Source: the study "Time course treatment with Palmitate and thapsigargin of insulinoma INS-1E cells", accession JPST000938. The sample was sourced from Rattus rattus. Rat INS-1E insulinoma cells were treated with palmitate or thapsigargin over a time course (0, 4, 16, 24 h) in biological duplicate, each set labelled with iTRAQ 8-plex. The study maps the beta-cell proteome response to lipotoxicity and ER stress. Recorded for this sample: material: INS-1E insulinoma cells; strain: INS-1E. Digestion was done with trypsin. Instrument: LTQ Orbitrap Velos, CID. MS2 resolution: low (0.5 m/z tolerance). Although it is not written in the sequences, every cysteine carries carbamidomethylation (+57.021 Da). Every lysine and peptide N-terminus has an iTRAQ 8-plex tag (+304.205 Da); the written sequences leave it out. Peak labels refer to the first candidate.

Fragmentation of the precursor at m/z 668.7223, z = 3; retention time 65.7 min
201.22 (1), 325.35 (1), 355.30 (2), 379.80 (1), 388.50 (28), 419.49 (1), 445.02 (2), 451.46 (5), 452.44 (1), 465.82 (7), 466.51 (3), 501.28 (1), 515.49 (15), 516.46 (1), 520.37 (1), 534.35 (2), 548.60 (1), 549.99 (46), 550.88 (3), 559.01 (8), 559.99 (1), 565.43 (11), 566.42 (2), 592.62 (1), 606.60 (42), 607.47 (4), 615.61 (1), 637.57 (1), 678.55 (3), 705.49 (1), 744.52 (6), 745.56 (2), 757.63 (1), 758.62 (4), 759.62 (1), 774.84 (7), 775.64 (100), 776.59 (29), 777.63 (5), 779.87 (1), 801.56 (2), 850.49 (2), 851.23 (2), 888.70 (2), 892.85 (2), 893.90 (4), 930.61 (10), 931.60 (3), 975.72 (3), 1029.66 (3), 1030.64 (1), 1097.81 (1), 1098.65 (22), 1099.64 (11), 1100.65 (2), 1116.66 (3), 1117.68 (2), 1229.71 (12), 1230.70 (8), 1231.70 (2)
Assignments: 451.46 is y1 +K, 565.43 is y2 +N, 678.55 is y3 +L, 775.64 is y4 +P, 388.50 is y4++, 445.02 is y5++ +I, 975.72 is y6 +S, 744.52 is b4, 930.61 is b6 +GE, 465.82 is b6++, 1029.66 is b7 +V, 515.49 is b7++, 1116.66 is b8 +S, 559.01 is b8++, 1229.71 is b9 +I, 758.62 is y4-NH3, 1098.65 is b8-H2O, 549.99 is b8-H2O++, 606.60 is b9-H2O++, 452.44 is y1 iso1, 566.42 is y2 iso1, 745.56 is b4 iso1, 759.62 is y4-NH3 iso1, 776.59 is y4 iso1, 931.60 is b6 iso1, 1030.64 is b7 iso1, 1099.64 is b8-H2O iso1, 1117.68 is b8 iso1, 1230.70 is b9 iso1
Likeliest peptide: NDPIGEVSIPLNK - 0.99
Molecular formula: C75[13C]14H150N22[15N]2O27 | Monoisotopic mass: 2003.1513 Da | Error: -3.1 ppm | Backbone bonds with an ion: 8 of 12 | Protein match: Synaptotagmin-7 (Syt7, Q62747) | Stretches of unproven order: N1-I4, G5-E6